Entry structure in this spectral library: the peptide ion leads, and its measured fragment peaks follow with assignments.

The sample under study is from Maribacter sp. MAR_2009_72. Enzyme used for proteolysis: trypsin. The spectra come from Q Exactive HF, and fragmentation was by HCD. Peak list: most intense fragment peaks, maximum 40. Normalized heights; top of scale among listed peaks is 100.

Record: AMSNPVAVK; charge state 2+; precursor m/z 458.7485
70.07 15 immonium P
72.08 18 immonium V
84.08 15 immonium K-NH3
86.10 25
87.06 4 immonium N
104.05 17 immonium M
110.07 9
120.08 5
127.09 100
129.10 15 y1-H2O
130.09 10 y1-NH3
143.12 11 VA-CO internal
147.11 17 y1
155.08 4
171.11 9 VA internal
175.09 77 a2
175.12 19
202.08 6 SN internal
203.08 22 b2
213.38 11
227.11 5
244.14 8
244.16 4
246.18 11 y2
262.15 5
268.16 11 PVA internal
304.09 5
311.17 5 NPV internal
317.22 16 y3
345.19 17
367.23 4 PVAV internal
373.18 28
398.20 4
410.23 6
451.23 8
462.23 14
469.24 6
513.34 32 y5
627.38 8 y6
714.41 38 y7
P(correct): 99%

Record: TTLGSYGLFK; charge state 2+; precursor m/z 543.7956
84.04 10
84.08 21 immonium K-NH3
86.10 100 immonium L/I
101.07 6
102.06 7
104.05 8
110.07 11
120.08 15 immonium F
129.10 52 y1-H2O
130.09 29 y1-NH3
136.08 30 immonium Y
147.11 12 y1
157.10 10
158.09 8
159.08 6
173.13 6
175.11 24 a2
175.12 7
185.09 16 b2-H2O
185.16 6
186.09 14
187.14 8
189.09 6
199.18 9
203.10 20 b2
257.12 13
265.10 21
294.18 12 y2
417.25 5
516.31 7
603.35 7
658.32 5
714.39 5 y6
716.44 8
726.45 19
771.41 33 y7
772.40 11
828.42 6
884.49 18 y8
900.56 5
P(correct): 95%
Close rivals: TTIGSYGLFK (prob. 5%)